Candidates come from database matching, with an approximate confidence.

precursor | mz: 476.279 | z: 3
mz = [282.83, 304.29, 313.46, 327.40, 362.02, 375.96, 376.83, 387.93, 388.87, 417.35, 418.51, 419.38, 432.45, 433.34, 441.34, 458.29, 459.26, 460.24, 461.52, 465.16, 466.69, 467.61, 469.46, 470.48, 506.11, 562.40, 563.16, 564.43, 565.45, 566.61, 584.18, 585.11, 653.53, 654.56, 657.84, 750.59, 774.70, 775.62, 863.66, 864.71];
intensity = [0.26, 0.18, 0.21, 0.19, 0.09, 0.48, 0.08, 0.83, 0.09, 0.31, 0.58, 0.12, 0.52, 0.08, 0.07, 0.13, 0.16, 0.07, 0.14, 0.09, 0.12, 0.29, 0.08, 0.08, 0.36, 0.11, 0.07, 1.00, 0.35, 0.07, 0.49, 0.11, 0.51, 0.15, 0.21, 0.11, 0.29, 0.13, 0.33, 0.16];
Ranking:
1. IFAHIAPIFLER | confident
Modifications: none; Formula: C70H107N17O15; Theoretical neutral mass: 1425.8133 Da; Explained intensity: 73%; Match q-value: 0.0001
Fragment matches:
- 282.83: y4^2+ or b5-18^2+
- 304.29: y2
- 327.40: b6^2+
- 375.96: b7^2+
- 387.93: y6^2+
- 417.35: y3
- 432.45: b8^2+
- 441.34: a4
- 469.46: b4
- 506.11: b9^2+
- 562.40: b10^2+
- 564.43: y4
- 565.45: y4 isotope
- 584.18: y10^2+
- 653.53: b6
- 654.56: b6 isotope
- 657.84: y11^2+
- 750.59: b7
- 774.70: y6
- 775.62: y6 isotope
- 863.66: b8
- 864.71: b8 isotope

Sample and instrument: Material from Selaginella moellendorffii was analysed. Enzymatic digestion was performed using trypsin. Run on Orbitrap Fusion Lumos. The fragment scans are low resolution (about ±0.5 m/z).